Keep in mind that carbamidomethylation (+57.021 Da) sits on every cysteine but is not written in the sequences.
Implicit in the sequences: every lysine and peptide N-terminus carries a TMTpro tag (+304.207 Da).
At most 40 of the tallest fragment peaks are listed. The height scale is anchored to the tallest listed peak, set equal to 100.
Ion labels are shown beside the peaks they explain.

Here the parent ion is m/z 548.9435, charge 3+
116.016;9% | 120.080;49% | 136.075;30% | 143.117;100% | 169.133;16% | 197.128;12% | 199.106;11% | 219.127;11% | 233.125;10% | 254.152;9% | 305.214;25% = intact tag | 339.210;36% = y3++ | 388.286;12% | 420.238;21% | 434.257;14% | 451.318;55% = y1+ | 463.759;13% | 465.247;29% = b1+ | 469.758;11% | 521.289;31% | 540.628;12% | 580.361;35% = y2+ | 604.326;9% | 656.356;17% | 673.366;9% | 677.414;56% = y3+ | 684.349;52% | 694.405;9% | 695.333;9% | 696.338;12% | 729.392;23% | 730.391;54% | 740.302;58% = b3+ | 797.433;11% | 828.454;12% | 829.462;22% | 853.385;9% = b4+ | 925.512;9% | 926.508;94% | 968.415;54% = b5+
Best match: CCDLDPEK
ID confidence: confident
Error: -3.5 ppm; Explained intensity: 33%; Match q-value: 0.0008; Observed mass: 1643.809 Da; Order not shown by the fragments: C2-D3

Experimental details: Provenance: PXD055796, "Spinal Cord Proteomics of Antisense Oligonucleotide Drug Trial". The analysed material came from Homo sapiens. Conditions of this sample: run type: fraction series; material: spinal cord tissue; extract: high-pH reversed-phase peptide fraction; fraction: 49. The protease here was trypsin. The measurements used Orbitrap Astral as the mass spectrometer and HCD for fragmentation.